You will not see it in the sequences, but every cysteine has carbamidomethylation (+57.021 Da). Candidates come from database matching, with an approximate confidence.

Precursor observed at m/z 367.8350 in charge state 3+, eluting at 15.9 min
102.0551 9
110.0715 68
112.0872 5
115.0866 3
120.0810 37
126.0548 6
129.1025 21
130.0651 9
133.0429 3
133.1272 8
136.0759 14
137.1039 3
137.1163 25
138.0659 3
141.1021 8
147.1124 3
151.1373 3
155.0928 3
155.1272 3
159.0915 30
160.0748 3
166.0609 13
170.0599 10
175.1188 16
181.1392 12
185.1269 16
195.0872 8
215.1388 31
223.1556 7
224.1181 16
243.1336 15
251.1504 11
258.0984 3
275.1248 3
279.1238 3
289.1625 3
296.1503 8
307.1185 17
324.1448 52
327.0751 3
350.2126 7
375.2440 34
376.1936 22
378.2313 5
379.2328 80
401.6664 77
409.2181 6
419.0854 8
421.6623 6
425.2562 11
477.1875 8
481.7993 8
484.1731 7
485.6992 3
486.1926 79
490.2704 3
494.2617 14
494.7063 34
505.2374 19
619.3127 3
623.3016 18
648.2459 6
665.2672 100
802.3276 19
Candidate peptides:
1) IWHCESNR	confident, 99%
Mods: only the fixed ones
Theoretical neutral mass: 1100.4822 Da
Bonds covered: 7 of 7
Protein match: Lysine-specific demethylase 6A (KDM6A, O15550)
Position in protein: 1020-1027
Organism: Homo sapiens
Neutral mass: 1100.483 Da
Order not fixed by the main ion series: none
Annotation:
102.0551 9 imm(E)
110.0715 68 imm(H)
112.0872 5 imm(R-NH3)
115.0866 3 ?
120.0810 37 ?
126.0548 6 ?
129.1025 21 ?
130.0651 9 ?
133.0429 3 imm(C(cam))
133.1272 8 ?
136.0759 14 ?
137.1039 3 ?
137.1163 25 ?
138.0659 3 ?
141.1021 8 ?
147.1124 3 ?
151.1373 3 ?
155.0928 3 ?
155.1272 3 ?
159.0915 30 imm(W)
160.0748 3 ?
166.0609 13 ?
170.0599 10 ?
175.1188 16 y1
181.1392 12 ?
185.1269 16 ?
195.0872 8 ?
215.1388 31 ?
223.1556 7 ?
224.1181 16 ?
243.1336 15 ?
251.1504 11 ?
258.0984 3 ?
275.1248 3 ?
279.1238 3 ?
289.1625 3 y2
296.1503 8 internal WH-CO
307.1185 17 ?
324.1448 52 internal WH
327.0751 3 ?
350.2126 7 ?
375.2440 34 ?
376.1936 22 y3
378.2313 5 ?
379.2328 80 ?
401.6664 77 y6²⁺
409.2181 6 ?
419.0854 8 ?
421.6623 6 ?
425.2562 11 ?
477.1875 8 ?
481.7993 8 ?
484.1731 7 internal WHC
485.6992 3 y7-H2O²⁺
486.1926 79 y7-NH3²⁺
490.2704 3 ?
494.2617 14 ?
494.7063 34 y7²⁺
505.2374 19 y4
619.3127 3 ?
623.3016 18 ?
648.2459 6 y5-NH3
665.2672 100 y5
802.3276 19 y6

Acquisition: The sample comes from Homo sapiens. Recorded for this sample: extract: whole proteome; method: triplex SILAC (light/medium/heavy), basic reversed-phase fractionation, Q Exactive; silac mix: light DMSO, medium lenalidomide 1 uM, heavy lenalidomide 10 uM; fraction: 01. Proteolysis was carried out with trypsin. Fragmentation type: HCD.